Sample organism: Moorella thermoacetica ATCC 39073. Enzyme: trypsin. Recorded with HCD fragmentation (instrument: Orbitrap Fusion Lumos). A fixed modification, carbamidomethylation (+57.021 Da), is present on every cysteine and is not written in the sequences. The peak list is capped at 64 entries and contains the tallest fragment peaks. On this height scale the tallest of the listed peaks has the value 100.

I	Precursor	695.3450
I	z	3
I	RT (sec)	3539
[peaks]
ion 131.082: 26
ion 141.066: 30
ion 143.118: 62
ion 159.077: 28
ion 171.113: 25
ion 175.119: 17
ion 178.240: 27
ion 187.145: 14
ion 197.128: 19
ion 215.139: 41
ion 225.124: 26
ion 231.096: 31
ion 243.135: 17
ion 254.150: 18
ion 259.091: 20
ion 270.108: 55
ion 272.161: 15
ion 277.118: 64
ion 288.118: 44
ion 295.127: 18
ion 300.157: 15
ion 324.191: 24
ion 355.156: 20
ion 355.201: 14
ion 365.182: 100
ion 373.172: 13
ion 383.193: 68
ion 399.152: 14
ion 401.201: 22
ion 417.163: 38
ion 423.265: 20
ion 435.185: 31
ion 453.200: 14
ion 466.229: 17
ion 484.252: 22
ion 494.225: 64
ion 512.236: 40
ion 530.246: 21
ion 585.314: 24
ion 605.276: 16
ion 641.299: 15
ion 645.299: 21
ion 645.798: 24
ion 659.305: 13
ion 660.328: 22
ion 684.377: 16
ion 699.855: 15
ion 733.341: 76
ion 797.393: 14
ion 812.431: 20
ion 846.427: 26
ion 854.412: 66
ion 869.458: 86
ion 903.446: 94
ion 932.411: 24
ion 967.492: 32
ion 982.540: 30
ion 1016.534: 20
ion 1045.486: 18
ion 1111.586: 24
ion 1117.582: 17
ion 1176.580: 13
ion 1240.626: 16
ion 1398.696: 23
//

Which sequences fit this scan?
AVTGEEVSAEELGGAVTHATR (0.98)

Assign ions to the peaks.
a(2)+ = 143.12 | b(2)+ = 171.11 | y(1)+ = 175.12 | b(3)-H2O+ = 254.15 | int. TGE-H2O = 270.11 | b(3)+ = 272.16 | int. TGE = 288.12 | int. ELG = 300.16 | int. TGEE = 417.16 | y(5)+ = 585.31 | y(6)+ = 684.38 | y(14)++ = 699.86 | y(8)+ = 812.43 | y(9)+ = 869.46 | y(10)+ = 982.54 | y(11)+ = 1111.59 | y(12)+ = 1240.63 | y(14)+ = 1398.70
Probable second peptide in the scan: DGVTLGIGAGQMNR (2+, m/z 694.85): b(4)+ = 373.17 | y(7)+ = 733.34 | y(8)+ = 846.43 | y(9)+ = 903.45 | y(10)+ = 1016.53 | y(11)+ = 1117.58